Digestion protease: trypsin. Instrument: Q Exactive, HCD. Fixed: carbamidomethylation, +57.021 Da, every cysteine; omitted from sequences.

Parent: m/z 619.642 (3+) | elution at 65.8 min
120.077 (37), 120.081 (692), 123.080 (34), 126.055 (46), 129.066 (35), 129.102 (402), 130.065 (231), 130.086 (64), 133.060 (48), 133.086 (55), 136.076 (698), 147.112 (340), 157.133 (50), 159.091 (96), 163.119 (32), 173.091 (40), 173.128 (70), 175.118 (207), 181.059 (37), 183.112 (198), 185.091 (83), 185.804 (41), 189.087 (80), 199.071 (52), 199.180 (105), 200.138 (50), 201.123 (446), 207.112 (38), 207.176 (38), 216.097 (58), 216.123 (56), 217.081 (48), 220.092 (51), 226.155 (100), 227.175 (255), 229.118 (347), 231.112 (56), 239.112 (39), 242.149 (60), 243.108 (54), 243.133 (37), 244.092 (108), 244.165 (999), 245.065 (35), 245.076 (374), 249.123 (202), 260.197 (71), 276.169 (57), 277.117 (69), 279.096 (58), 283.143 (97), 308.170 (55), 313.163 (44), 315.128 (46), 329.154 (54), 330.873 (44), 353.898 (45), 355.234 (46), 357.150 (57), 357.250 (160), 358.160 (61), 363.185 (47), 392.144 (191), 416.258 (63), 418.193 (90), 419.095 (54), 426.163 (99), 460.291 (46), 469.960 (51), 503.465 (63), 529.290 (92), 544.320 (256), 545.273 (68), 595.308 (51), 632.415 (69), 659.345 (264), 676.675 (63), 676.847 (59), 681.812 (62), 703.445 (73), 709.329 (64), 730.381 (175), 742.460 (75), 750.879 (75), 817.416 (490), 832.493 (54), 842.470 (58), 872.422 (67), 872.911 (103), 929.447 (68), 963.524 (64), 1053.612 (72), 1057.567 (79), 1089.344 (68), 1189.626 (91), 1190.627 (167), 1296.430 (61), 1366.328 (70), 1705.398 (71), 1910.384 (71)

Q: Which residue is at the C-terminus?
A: Lysine [K].

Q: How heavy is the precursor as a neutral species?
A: Result 1855.904 Da; calc: (m/z − 1.00728) × 3.

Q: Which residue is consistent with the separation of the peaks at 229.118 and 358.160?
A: The separation is 129.042, consistent with glutamate (E) at residue mass 129.043.

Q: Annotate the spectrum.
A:
y2+	244.165
imm. Y	136.076
imm. F	120.081
a2+	201.123
y1-H2O+	129.102
b2+	229.118
y1+	147.112
int DEF	392.144
y3+	357.250
y2-H2O+	226.155
int FYD	426.163
y9-NH3++	529.290
y10+	1189.626
y9-NH3+	1057.567
y6+	703.445
y5+	632.415
y14++	872.422
y1-NH3+	130.086
b3+	358.160
y11++	676.847
y7+	832.493
y10++	595.308
int NEA	315.128
int AFKL	460.291

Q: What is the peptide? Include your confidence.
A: IDEFYDQNEAFKLPK
Match probability: 0.99

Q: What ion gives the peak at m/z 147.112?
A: That's y1+ at m/z 147.112, in other words the last residue (K), charge 1+.

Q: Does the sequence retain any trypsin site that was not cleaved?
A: The count is 1, after K12.